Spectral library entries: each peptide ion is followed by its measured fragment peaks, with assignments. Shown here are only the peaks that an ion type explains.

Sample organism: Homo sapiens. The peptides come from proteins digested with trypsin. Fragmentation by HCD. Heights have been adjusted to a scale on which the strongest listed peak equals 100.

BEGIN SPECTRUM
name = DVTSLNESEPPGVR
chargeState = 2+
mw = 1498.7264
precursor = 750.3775
171.078 : 5 "int TS-H2O"
175.120 : 5 "y(1)"
187.109 : 24 "a(2)"
189.089 : 3 "int TS"
201.125 : 3 "int VT"
215.105 : 26 "b(2)"
244.095 : 5 "int NE"
298.142 : 8 "b(3)-H2O"
316.152 : 8 "b(3)"
357.181 : 2 "int LNE"
385.175 : 21 "b(4)-H2O"
403.188 : 4 "b(4)"
416.217 : 1 "int TSLN"
428.264 : 7 "y(4)"
498.260 : 10 "b(5)-H2O"
508.292 : 5 "y(5)-NH3"
516.273 : 1 "b(5)"
525.319 : 100 "y(5)"
549.287 : 2 "y(10)^2"
654.363 : 10 "y(6)"
741.396 : 33 "y(7)"
759.361 : 5 "b(7)"
870.441 : 15 "y(8)"
967.458 : 2 "y(9)-NH3"
984.482 : 49 "y(9)"
1080.548 : 2 "y(10)-NH3"
1097.570 : 12 "y(10)"
1184.601 : 12 "y(11)"
1285.653 : 5 "y(12)"
END SPECTRUM
Reliability: 99%